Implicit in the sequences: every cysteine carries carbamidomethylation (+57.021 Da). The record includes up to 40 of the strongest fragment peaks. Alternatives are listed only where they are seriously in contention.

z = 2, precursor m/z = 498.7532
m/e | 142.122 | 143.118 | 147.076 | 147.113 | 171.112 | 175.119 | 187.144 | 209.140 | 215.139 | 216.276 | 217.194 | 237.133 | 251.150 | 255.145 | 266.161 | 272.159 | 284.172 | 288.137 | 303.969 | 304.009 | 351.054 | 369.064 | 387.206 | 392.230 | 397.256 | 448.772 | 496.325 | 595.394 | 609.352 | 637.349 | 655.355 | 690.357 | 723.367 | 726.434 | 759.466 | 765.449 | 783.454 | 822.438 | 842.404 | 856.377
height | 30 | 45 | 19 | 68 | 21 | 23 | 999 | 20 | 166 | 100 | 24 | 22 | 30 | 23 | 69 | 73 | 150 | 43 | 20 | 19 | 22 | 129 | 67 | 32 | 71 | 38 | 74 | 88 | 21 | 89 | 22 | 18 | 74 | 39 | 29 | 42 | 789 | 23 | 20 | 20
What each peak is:
- y7, 723.367
- y1, 147.113
- y8, 822.438
- a2, 147.076
Interpretation: SSVGDSFLGK - high, 90%
Chemical formula: C43H69N11O16 | Calculated mass: 995.4924 Da | Backbone bonds with an ion: 3 of 9

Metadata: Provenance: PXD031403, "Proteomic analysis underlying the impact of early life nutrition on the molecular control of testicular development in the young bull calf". Sampled organism(s): Bos taurus. The sample: material: testes parenchyma. The proteins underwent trypsin digestion. Instrument = Q Exactive; fragmentation = HCD.